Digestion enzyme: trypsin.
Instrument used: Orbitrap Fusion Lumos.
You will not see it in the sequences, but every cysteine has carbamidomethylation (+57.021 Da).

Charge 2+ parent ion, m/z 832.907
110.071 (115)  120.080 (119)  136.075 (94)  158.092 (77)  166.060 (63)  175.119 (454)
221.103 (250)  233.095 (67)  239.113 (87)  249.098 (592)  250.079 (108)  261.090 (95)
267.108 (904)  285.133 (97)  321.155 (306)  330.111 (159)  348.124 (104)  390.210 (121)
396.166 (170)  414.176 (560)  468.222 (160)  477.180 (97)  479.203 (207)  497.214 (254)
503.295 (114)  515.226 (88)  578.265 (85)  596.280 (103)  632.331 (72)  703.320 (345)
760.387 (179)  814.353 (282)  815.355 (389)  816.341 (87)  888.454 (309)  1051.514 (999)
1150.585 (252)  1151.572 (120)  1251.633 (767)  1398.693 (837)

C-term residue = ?
Arginine (R)

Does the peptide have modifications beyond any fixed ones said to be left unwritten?
No modification to report.

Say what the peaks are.
110.071 → H immonium
120.080 → F immonium
136.075 → Y immonium
158.092 → y1-NH3
175.119 → y1
239.113 → a2
249.098 → b2-H2O
267.108 → b2
285.133 → int HF
390.210 → y3
396.166 → b3-H2O
414.176 → b3
497.214 → b4-H2O
503.295 → y4
515.226 → b4
596.280 → b5-H2O
632.331 → y5
760.387 → y6
888.454 → y7
1051.514 → y8
1150.585 → y9
1251.633 → y10
1398.693 → y11

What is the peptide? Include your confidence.
EHFTVYQQEISQR - secure